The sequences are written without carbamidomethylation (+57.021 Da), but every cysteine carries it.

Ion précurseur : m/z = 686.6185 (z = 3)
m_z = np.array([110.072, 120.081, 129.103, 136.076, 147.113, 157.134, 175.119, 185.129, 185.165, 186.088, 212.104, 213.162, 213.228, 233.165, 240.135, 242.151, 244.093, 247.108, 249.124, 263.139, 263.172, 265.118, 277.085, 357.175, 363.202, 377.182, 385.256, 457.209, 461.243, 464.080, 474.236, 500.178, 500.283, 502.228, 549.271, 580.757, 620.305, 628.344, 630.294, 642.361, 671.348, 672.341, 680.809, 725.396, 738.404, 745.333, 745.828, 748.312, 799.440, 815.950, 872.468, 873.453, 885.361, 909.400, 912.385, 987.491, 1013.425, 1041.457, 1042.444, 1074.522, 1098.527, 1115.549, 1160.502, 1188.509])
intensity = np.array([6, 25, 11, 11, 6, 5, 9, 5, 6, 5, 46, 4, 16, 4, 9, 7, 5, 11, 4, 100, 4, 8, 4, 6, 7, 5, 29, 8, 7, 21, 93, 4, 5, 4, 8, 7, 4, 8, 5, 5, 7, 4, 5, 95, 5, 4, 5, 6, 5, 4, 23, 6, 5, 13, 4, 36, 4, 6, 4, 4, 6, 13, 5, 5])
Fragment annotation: 175.119 -> y1; 748.312 -> y5; 885.361 -> y6; 1013.425 -> y7; 1160.502 -> y8; 580.757 -> y8++; 680.809 -> y10++; 745.333 -> y11++; 265.118 -> a2; 110.072 -> imm. H; 120.081 -> imm. F; 136.076 -> imm. Y; 745.828 -> y11++ isotope
Putative peptide: EYEM[Oxidation]ESLFQHYCYSR, 0.90
Modified residues: oxidation on M4 | Elemental formula: C90H124N22O30S2 | Share of listed intensity explained: 13% | Backbone bonds with an ion: 7 of 14 | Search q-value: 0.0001 | Source protein: Xaa-Pro dipeptidase (pepd, Q7SXT5)

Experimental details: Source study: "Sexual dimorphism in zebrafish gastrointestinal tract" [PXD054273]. Origin (species): Danio rerio. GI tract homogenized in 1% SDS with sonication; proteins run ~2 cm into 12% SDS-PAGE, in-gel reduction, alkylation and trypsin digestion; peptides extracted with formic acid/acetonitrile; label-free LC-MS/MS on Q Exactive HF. Peptides were generated by digestion with trypsin. Spectra were recorded on Q Exactive HF using HCD fragmentation.